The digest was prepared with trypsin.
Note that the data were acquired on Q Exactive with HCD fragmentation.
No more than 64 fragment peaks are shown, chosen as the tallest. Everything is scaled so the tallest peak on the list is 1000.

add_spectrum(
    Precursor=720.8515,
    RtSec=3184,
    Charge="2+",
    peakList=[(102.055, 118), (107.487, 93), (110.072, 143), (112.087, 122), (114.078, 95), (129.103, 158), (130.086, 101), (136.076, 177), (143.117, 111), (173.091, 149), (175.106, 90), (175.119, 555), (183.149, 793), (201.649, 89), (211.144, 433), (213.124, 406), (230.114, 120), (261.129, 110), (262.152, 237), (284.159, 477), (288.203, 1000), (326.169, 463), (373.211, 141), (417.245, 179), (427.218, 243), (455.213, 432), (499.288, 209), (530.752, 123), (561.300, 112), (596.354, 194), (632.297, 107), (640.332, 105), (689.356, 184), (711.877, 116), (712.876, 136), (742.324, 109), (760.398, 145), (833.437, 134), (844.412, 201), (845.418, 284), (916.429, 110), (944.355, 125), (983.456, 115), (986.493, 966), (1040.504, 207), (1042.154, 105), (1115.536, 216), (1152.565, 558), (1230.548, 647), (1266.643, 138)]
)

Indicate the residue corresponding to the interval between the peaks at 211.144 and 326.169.
Observed 115.025, residue mass 115.027, matched to aspartate (D).

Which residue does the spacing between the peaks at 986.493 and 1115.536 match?
The spacing of 129.043 matches glutamate (E), whose residue mass is 129.043.

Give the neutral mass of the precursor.
Multiplying (m/z − 1.00728) by 2 gives a neutral mass of 1439.688 Da.

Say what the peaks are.
ion	m/z
y1 +R	175.119
y2 +S	262.152
y5 +GLE	561.300
y6 +Q	689.356
y7 +A	760.398
y9 +PE	986.493
y10 +E	1115.536
y11 +D	1230.548
b2 +PL	211.144
b3 +D	326.169
b4 +E	455.213
a2	183.149
a4	427.218
Imm-E	102.055
Imm-R-NH3	112.087

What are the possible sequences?
PLDEPEAQGLESR
Reliability: 99%

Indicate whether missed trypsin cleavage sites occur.
No missed cleavages.

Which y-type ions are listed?
y1, y2, y5, y6, y7, y9, y10 and y11.